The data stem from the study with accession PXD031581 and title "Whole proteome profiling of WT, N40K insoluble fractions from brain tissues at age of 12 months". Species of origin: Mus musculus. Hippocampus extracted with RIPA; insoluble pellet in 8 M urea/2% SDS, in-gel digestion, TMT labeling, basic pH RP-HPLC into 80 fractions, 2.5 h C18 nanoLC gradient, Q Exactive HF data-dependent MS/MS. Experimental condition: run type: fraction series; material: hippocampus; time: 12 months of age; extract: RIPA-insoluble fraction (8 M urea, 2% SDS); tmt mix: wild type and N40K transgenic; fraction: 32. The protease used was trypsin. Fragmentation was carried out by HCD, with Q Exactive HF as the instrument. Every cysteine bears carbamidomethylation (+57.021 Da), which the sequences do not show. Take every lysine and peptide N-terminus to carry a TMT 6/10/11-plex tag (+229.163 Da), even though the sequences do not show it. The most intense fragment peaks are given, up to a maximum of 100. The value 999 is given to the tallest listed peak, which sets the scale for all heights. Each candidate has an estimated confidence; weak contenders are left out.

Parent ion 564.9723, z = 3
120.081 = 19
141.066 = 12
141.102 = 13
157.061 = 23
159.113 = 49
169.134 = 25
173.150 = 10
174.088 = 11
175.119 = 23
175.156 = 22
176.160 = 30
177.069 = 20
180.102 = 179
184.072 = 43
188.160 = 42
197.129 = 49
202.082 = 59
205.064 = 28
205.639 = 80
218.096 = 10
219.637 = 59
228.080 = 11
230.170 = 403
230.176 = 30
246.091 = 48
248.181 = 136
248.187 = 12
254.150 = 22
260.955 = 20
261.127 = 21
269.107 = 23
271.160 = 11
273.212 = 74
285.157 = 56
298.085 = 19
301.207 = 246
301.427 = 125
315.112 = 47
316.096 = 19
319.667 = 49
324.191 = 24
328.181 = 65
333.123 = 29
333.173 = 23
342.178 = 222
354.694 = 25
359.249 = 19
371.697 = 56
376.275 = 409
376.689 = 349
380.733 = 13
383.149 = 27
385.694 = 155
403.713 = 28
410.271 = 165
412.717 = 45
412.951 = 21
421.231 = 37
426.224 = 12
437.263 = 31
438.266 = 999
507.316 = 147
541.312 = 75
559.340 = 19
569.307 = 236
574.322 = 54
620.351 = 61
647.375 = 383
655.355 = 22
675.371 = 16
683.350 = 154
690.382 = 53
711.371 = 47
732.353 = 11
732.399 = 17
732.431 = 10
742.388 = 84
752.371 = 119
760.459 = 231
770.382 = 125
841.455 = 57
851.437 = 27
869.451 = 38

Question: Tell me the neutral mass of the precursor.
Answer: M = (m/z − 1.00728) × 3 = 1691.895 Da.

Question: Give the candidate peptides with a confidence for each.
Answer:
1) AHMNSVLM[+15.9949]GMK | 0.98

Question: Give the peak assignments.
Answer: 376.275 (y1), 507.316 (y2), 711.371 (y4), 301.207 (b1), 438.266 (b2), 219.637 (b2(2+)), 569.307 (b3), 285.157 (b3(2+)), 683.350 (b4), 342.178 (b4(2+)), 770.382 (b5), 385.694 (b5(2+)), 869.451 (b6), 359.249 (y1-NH3), 647.375 (y4-CH4SO), 760.459 (y5-CH4SO), 333.173 (b4-H2O(2+)), 752.371 (b5-H2O), 376.689 (b5-H2O(2+)), 851.437 (b6-H2O), 426.224 (b6-H2O(2+)), 273.212 (a1), 410.271 (a2), 541.312 (a3), 655.355 (a4), 742.388 (a5), 841.455 (a6), 174.088 (internal-NS-CO), 177.069 (internal-M[+15.9949]G-CO), 184.072 (internal-NS-H2O), 202.082 (internal-NS), 205.064 (internal-M[+15.9949]G), 218.096 (internal-MN-CO), 246.091 (internal-MN), 261.127 (internal-LM[+15.9949]), 269.107 (internal-HM), 315.112 (internal-MNS-H2O), 333.123 (internal-MNS), 383.149 (internal-HMN), 230.170 (cleaved tag)

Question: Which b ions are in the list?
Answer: b1, b2, b3, b4, b5 and b6.

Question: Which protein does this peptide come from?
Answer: Charged multivesicular body protein 3 (Chmp3, Q9CQ10), residues 82 to 92.